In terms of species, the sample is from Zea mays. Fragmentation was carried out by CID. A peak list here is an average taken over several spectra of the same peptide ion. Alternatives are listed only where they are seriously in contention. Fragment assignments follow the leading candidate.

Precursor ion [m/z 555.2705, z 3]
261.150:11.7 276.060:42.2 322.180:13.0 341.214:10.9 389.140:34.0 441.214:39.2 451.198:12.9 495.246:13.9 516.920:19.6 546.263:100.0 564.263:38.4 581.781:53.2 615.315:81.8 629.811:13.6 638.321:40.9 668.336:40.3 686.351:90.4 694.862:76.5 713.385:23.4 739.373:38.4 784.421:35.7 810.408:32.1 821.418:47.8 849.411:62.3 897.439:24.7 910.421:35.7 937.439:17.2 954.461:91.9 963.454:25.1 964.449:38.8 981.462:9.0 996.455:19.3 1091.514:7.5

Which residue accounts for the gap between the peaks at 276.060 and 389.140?
The match is leucine or isoleucine (L/I): gap 113.080, residue mass 113.084.

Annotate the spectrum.
441.214 [y3], 668.336 [y5], 739.373 [y6], 810.408 [y7], 897.439 [y8], 954.461 [y9], 1091.514 [y10], 546.263 [y10(2+)], 581.781 [y11(2+)], 638.321 [y12(2+)], 694.862 [y13(2+)], 516.920 [y14(3+)], 276.060 [b2], 389.140 [b3], 937.439 [y9-NH3], 629.811 [y12-NH3(2+)], 686.351 [y13-NH3(2+)], 322.180 [int LAH]

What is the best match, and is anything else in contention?
DC[+57.0215]LLAHGSAANLHER (0.99)